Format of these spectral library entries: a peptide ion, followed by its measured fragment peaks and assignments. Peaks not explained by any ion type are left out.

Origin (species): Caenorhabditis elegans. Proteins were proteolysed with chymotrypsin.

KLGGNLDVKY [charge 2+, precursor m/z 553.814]
136.0756 13 immonium Y
182.0815 14 y1+
224.1761 9 b2-H2O+
228.1350 18 int LGG
229.0938 12 int GGN
242.1869 10 b2+
293.1504 14 y2-NH3+
310.1769 63 y2+
342.1782 19 int LGGN
409.2457 24 y3+
470.2736 9 b5+
524.2745 7 y4+
566.3324 7 b6-NH3+
583.3574 22 b6+
680.3742 8 b7-H2O+
681.3596 20 b7-NH3+
698.3846 100 b7+
769.4592 28 a8+
779.4426 6 b8-H2O+
797.4530 43 b8+
865.4432 28 y8+
978.5295 17 y9+
Assignment confidence: 0.99

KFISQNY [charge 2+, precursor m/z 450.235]
101.0710 7 immonium Q
101.1074 5 a1+
120.0811 6 immonium F
136.0760 100 immonium Y
182.0815 39 y1+
198.0878 5 int SQ-H2O
201.1239 5 int IS
216.0984 28 int SQ
233.1653 10 int FI-CO
243.1095 3 int QN
248.1764 5 a2+
258.1606 15 b2-H2O+
261.1604 7 int FI
276.1713 18 b2+
279.0982 18 y2-NH3+
296.1249 12 y2+
330.1417 7 int SQN
361.2606 14 a3+
371.2449 40 b3-H2O+
389.2555 47 b3+
458.2775 23 b4-H2O+
586.3355 5 b5-H2O+
604.3467 11 b5+
701.3625 6 b6-NH3+
718.3891 3 b6+
Assignment confidence: 0.98

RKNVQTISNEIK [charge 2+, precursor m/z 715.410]
129.1022 14 y1-H2O+
130.0863 11 y1-NH3+
147.1128 21 y1+
187.1443 5 int TI-CO
197.1285 2 int TI-H2O
202.0822 7 int SN
215.1395 6 int TI
226.0827 2 int NE-H2O
242.1866 3 y2-H2O+
244.0932 6 int NE
260.1973 24 y2+
268.1773 2 b2-NH3+
285.2032 2 b2+
331.1253 9 int SNE
371.2292 7 y3-H2O+
389.2401 5 y3+
399.2472 2 b3+
420.7570 4 b7++
444.2101 3 int ISNE
470.3205 4 a4+
498.3155 5 b4+
590.3156 11 y5+
598.3796 3 a5+
626.3738 10 b5+
699.4294 5 a6+
703.4019 2 y6+
706.4047 6 precursor-H2O++
709.4109 8 b6-H2O+
727.4226 13 b6+
804.4482 3 y7+
812.5126 23 a7+
822.4976 3 b7-H2O+
823.4839 3 b7-NH3+
840.5070 17 b7+
899.5453 4 a8+
909.5289 9 b8-H2O+
927.5397 9 b8+
1013.5861 5 a9+
1023.5698 8 b9-H2O+
1024.5554 4 b9-NH3+
1031.5735 2 y9+
1041.5833 30 b9+
1142.6304 41 a10+
1152.6166 8 b10-H2O+
1153.6003 9 b10-NH3+
1170.6248 100 b10+
1255.7156 14 a11+
1283.7090 16 b11+
Assignment confidence: 0.99

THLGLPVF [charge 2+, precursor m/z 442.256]
120.0808 69 immonium F
166.0865 84 y1+
169.1341 16 int PV-CO
197.1289 10 int PV
239.1143 37 b2+
352.1983 25 b3+
409.2202 50 b4+
494.3092 35 a5+
504.2941 15 b5-H2O+
522.3044 100 b5+
Assignment confidence: 0.99

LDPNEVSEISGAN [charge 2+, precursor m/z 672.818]
133.0607 100 y1+
187.0715 15 y2-NH3+
201.1238 21 a2+
204.0982 27 y2+
216.0984 27 int SGA
240.1344 13 int ISG-H2O
244.0934 14 y3-NH3+
258.1455 19 int ISG
261.1199 9 y3+
329.1825 9 int ISGA
330.1434 5 y4-H2O+
331.1250 11 y4-NH3+
341.1462 85 int PNE
348.1522 19 y4+
412.2211 8 a4+
423.1879 10 b4-NH3+
440.2154 51 b4+
456.1739 16 int DPNE
461.2362 6 y5+
527.2466 14 int PNEVS
569.2574 13 b5+
656.2915 15 int PNEVSE
668.3279 15 b6+
866.3876 6 b8-H2O+
884.4008 10 b8+
Assignment confidence: 0.99

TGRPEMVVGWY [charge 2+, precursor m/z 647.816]
136.0759 12 immonium Y
159.0919 85 immonium W
182.0815 16 y1+
216.1136 24 int GW-CO
227.1030 2 int PE
244.1084 30 int GW
298.1542 2 b3-NH3+
315.1782 12 b3+
336.6614 2 b6++
343.1761 1 int VGW
358.1449 2 int PEM
368.1609 7 y2+
386.1956 2 b7++
425.1808 2 y3+
513.2767 2 a5+
524.2542 1 y4+
541.2733 12 b5+
557.2805 5 b10++
644.3178 3 a6+
655.2863 3 b6-NH3+
672.3145 22 b6+
743.3883 28 a7+
754.3597 3 y6+
771.3827 42 b7+
842.4565 37 a8+
870.4508 31 b8+
899.4764 23 a9+
927.4729 100 b9+
1085.5562 23 a10+
1113.5516 8 b10+
Assignment confidence: 0.99